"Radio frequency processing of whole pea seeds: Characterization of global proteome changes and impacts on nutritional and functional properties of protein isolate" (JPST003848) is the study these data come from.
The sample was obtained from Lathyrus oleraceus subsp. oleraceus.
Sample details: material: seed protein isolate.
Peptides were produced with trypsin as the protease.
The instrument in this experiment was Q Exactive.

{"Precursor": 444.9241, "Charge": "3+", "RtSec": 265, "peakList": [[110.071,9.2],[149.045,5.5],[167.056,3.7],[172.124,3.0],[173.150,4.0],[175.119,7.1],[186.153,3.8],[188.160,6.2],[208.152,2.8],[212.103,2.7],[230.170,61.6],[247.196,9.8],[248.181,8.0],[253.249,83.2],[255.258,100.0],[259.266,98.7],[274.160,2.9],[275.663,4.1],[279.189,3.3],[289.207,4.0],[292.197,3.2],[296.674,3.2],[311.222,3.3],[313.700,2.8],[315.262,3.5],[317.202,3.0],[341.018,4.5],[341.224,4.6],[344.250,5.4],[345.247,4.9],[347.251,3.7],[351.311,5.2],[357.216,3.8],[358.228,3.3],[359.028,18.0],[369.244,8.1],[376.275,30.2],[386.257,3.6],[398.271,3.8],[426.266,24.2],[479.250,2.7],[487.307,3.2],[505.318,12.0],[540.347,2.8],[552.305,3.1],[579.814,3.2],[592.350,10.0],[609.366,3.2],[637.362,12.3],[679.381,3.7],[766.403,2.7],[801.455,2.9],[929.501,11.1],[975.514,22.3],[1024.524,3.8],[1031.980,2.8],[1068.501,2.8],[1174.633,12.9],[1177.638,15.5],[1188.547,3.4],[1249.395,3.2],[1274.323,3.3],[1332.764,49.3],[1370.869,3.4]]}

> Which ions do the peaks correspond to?
376.275 [y1], 505.318 [y2], 592.350 [y3], 679.381 [y4], 540.347 [b3], 479.250 [b7++], 487.307 [y2-H2O], 426.266 [b2-NH3], 637.362 [b4-NH3], 1332.764 [parent], 230.170 [tag ion]

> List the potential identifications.
1. [TMT6plex]-RGPNSSEK[TMT6plex]: highly likely, 90%

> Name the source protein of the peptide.
40S ribosomal protein S30 (KIW84_042219, A0A9D4XDT3, Pisum sativum), residues 107 to 114.

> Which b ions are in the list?
b3 and b7.